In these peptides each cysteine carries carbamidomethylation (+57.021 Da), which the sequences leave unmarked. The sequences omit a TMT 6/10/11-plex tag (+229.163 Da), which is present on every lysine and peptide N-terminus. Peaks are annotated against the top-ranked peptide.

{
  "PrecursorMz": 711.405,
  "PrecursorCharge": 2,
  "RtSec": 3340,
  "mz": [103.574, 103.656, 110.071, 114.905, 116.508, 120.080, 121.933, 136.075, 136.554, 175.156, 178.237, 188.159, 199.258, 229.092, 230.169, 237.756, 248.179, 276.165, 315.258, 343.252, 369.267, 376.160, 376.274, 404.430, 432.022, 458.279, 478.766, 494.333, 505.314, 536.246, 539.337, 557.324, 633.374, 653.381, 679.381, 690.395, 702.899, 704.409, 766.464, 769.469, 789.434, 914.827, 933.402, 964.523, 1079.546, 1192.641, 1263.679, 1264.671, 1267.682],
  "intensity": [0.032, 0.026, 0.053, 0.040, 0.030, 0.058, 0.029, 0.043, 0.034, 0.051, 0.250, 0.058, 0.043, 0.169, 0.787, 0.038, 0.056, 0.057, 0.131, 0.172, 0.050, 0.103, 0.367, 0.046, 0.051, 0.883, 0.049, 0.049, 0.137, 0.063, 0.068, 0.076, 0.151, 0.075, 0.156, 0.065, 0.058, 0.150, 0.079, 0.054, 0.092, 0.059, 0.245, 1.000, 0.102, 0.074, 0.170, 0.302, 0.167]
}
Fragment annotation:
| m/z | ion |
|---|---|
| 376.274 | y1 +K |
| 505.314 | y2 +E |
| 633.374 | y3 +Q |
| 704.409 | y4 +A |
| 964.523 | y6 +PY |
| 1079.546 | y7 +D |
| 343.252 | b1 +L |
| 458.279 | b2 +D |
| 789.434 | b5 +PYA |
| 315.258 | a1 |
| 136.075 | Imm-Y |
| 230.169 | cleaved tag |
Peptide call: LDPYAQEK (very high)
Modifications: only the fixed ones
Formula: C59[13C]8H106N12[15N]2O19
Intensity explained: 57%
Backbone bonds with an ion: 6 of 7
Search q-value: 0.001
Protein match: Farnesyl pyrophosphate synthase (FDPS, A0ABI7WY04)
Species: Felis catus

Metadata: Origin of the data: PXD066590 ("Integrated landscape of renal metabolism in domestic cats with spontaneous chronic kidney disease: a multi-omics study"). Sample organism: Felis catus. Recorded for this sample: material: kidney cortex. Enzyme used for proteolysis: trypsin. Measured on Orbitrap Fusion Lumos.